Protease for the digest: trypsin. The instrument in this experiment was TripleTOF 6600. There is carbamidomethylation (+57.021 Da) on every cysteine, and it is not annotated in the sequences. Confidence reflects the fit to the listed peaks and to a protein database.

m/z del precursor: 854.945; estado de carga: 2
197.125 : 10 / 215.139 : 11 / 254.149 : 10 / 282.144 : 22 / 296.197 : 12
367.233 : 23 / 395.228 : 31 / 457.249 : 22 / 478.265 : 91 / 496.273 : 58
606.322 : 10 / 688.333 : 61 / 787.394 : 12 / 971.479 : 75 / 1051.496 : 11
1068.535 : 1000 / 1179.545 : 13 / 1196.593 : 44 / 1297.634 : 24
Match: QAVLTQPPSVSGSPGQR
Confidence: fairly high, 90%
Also possible: none
Formula: C72H121N23O25 | Theoretical neutral mass: 1707.8904 Da | Intensity explained: 89% | Bond coverage: 7 of 16 | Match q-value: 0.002 | Order not fixed by the main ion series: Q1-L4, P8-S9, S11-S13, P14-R17
Annotation: 457.249 -> y4 | 688.333 -> y7 | 787.394 -> y8 | 971.479 -> y10 | 1068.535 -> y11 | 1196.593 -> y12 | 1297.634 -> y13 | 282.144 -> b3-NH3 | 395.228 -> b4-NH3 | 496.273 -> b5-NH3 | 197.125 -> internal-LT-H2O | 215.139 -> internal-LT